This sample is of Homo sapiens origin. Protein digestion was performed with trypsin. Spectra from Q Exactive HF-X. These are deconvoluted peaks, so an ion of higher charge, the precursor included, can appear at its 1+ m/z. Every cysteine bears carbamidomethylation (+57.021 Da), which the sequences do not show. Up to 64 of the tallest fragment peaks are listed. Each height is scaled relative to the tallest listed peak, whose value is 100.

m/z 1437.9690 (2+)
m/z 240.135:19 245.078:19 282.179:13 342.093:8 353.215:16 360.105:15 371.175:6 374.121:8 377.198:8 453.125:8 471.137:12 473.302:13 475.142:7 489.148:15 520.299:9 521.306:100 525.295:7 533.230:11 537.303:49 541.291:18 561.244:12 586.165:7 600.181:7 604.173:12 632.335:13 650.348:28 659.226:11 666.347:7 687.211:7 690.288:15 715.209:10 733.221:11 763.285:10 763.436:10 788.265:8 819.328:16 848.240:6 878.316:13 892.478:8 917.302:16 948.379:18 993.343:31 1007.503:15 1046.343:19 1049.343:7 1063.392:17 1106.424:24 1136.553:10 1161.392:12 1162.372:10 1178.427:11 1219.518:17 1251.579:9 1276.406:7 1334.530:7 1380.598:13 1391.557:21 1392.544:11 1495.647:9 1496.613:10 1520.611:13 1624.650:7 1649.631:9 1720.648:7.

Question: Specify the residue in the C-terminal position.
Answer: That is arginine (R).

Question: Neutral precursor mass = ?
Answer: 2873.923 Da; that is (m/z − 1.00728) times 2.

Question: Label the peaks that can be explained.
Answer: 533.23: y4 | 763.29: y6 | 878.32: y7 | 993.34: y8 | 1106.42: y9 | 1219.52: y10 | 1334.53: y11 | 1391.56: y12 | 1520.61: y13 | 1649.63: y14 | 1720.65: y15 | 475.14: b4-H3PO4

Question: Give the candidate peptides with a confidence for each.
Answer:
* M[+15.9949]ES[+79.9663]EGGADDS[+79.9663]AEEGDLLDDDDNEDR, probability 99%

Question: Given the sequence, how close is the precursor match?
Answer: m/z calculated: 1437.9683. Resulting error: +0.5 ppm.